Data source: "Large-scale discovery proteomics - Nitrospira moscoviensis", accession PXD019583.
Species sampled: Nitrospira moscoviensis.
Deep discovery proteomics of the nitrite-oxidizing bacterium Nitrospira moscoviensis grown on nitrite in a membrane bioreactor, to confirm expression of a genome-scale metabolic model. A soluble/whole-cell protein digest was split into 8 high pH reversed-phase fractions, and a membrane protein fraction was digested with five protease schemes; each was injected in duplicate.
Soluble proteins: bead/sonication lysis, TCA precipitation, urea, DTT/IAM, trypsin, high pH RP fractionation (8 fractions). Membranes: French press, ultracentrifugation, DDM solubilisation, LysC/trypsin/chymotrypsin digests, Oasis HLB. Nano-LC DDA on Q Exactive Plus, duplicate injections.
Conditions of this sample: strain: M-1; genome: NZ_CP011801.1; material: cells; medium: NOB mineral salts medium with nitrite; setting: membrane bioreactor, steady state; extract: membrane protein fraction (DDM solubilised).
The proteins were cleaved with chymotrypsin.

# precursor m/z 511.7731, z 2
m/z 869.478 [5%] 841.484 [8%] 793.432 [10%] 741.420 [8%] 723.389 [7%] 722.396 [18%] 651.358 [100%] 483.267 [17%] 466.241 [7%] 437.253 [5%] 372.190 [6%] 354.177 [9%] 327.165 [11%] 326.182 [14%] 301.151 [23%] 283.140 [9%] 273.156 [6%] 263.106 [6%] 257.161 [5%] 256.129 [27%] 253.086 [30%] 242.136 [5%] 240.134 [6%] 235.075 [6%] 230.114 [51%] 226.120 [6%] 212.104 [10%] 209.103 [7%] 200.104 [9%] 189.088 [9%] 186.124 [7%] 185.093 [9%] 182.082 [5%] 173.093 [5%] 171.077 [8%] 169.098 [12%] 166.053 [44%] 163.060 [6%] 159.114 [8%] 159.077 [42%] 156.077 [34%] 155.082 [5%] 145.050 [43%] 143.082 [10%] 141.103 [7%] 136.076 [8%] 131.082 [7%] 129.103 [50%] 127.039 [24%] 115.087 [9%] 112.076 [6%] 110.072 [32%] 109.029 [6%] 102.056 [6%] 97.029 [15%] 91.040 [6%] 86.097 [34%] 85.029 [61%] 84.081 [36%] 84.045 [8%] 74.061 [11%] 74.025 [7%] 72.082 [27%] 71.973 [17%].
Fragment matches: 483.267 [y(5)], 651.358 [y(7)], 326.182 [y(7)^2], 722.396 [y(8)], 793.432 [y(9)], 159.077 [b(2)], 230.114 [b(3)], 301.151 [b(4)], 372.190 [b(5)], 466.241 [y(5)-NH3], 212.104 [b(3)-H2O], 283.140 [b(4)-H2O], 354.177 [b(5)-H2O], 74.061 [a(1)], 131.082 [a(2)], 273.156 [a(4)], 200.104 [GAA internal], 226.120 [APG internal], 240.134 [AAP internal]
Best hit: TGAAAPAPGGPR
Confidence: 90%
Chemical formula: C43H71N15O14; Calculated mass: 1021.5305 Da; Mass error: +1.1 ppm; Matched intensity: 34%; Bond coverage: 5 of 11; Protein: Lipoprotein (NITMOv2_4015, A0A0K2GHT1); Precursor neutral mass: 1021.532 Da; Order not shown by the fragments: T1-G2, P6-A7, P8-R12